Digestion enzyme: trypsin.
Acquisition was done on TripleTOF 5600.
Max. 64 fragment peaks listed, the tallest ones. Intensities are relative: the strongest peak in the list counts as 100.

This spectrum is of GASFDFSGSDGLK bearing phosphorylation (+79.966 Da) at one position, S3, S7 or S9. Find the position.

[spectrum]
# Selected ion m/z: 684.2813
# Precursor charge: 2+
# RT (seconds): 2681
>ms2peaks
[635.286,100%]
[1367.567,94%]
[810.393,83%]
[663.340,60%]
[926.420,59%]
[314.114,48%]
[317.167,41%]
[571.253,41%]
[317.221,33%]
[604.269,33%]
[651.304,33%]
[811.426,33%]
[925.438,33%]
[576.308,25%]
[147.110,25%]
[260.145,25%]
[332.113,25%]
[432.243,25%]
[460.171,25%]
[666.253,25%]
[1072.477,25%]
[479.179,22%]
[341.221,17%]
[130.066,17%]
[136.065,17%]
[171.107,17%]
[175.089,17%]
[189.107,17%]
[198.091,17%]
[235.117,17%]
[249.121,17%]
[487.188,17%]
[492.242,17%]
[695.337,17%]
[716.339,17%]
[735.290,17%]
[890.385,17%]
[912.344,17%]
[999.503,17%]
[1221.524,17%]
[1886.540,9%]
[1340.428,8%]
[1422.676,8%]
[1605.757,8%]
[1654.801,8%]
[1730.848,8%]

The modification resides on S3; written in full, GAS(+79.97)FDFSGSDGLK. A fit to y7 at 663.340, y8 at 810.393 and y9 at 925.438 is obtained with S3 and not with S7. The site that agrees with y7 at 663.340, y8 at 810.393 and y9 at 925.438 is S3 and not S9.

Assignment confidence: 99%
Labelled peaks:
198.091 b3-H3PO4
317.221 y3
432.243 y4
571.253 y11-H3PO4²⁺
576.308 y6
635.286 prec-H3PO4²⁺
663.340 y7
810.393 y8
925.438 y9
1072.477 y10
1367.567 prec